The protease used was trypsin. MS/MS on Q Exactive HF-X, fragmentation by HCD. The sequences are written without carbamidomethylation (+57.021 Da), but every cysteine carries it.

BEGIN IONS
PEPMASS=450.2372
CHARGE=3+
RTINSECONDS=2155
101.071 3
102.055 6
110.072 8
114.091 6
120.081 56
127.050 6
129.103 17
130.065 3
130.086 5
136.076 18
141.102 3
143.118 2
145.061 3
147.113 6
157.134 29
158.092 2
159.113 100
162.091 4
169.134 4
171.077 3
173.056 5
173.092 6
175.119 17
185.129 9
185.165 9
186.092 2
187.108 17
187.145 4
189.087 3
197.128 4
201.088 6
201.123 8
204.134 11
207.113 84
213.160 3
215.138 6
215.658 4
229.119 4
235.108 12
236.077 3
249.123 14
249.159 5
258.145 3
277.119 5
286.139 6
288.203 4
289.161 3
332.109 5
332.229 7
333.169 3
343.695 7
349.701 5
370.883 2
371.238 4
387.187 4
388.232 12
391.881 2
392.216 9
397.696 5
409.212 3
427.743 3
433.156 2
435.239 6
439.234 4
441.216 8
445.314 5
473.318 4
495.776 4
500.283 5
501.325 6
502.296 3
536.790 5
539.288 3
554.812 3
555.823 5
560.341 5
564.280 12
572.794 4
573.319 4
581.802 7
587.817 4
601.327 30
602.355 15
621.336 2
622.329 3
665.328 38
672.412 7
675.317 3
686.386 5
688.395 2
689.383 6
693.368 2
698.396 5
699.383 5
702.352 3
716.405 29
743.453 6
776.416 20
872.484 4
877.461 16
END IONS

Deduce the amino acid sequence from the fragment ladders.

Precursor neutral mass is 1347.690 Da (m/z 450.2372, charge state 3+).

y ladder (C-terminus first), start = water + proton (19.018):
y1 147.113: +128.095 = K
y2 204.134: +57.021 = G
y3 332.229: +128.095 = K
y4 445.314: +113.085 = L/I
y5 560.341: +115.027 = D
y6 689.383: +129.042 = E
y7 776.416: +87.033 = S
y8 877.461: +101.045 = T
From the last y ion to the intact peptide (MH+): 471.24 = residues left unassigned

That gives <471.24>TSEDLKGK; these steps do not settle the rest. L = Leu or Ile.

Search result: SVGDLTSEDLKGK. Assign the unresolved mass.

471.24 Da is SVGDL, whose residues add up to 471.233.
The peptide's calculated mass is 1347.688 Da.

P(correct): 0.99
Fragment annotation:
102.055  immonium E
129.103  y1-H2O
130.086  y1-NH3
147.113  y1
159.113  a2
187.108  b2
204.134  y2
286.139  int GDL
332.109  int SED
332.229  y3
387.187  int GDLT
433.156  int TSED
439.234  y8++
445.314  y4
495.776  y9++
560.341  y5
564.280  b11-H2O++
572.794  y11-H2O++
581.802  y11++
622.329  y12-H2O++
689.383  y6
776.416  y7
877.461  y8